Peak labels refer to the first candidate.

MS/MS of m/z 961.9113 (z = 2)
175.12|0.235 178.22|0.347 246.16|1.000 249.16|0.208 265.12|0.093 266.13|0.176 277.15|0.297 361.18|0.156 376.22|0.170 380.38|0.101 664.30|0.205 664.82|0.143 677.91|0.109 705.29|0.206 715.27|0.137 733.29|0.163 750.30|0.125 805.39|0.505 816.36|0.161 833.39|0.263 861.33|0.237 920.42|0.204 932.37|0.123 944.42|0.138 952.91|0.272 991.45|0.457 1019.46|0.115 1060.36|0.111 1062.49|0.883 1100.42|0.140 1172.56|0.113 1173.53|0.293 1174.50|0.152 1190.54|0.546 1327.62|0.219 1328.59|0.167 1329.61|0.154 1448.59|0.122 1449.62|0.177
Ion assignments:
ion	m/z
y1	175.12
y2	246.16
a2	265.12
internal HQ	266.13
y3	361.18
y12 2+	664.30
a6	705.29
b6-H2O	715.27
b6	733.29
y7	805.39
b7	861.33
y8	920.42
b8	932.37
parent-H2O 2+	952.91
y9	991.45
y10	1062.49
b10-H2O	1100.42
y11-H2O	1172.56
y11-NH3	1173.53
y11	1190.54
y12	1327.62
Likeliest peptide: EYSSEHQAADMAEIDAR
Est. probability: 0.99
Molecular formula: C78H119N23O32S
Intensity explained: 68%
Bond coverage: 9 of 16
Order not fixed by the main ion series: E1-E5, M11-I14

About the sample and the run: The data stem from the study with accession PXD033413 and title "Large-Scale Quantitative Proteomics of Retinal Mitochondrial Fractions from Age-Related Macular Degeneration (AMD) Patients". Sample source (organism): Homo sapiens. Sample details: material: retinal pigment epithelium, organelle-enriched fraction; clinical group: no AMD (Minnesota Grading System stage 1). Proteins were proteolysed with trypsin. The spectra were recorded on Orbitrap Fusion Lumos.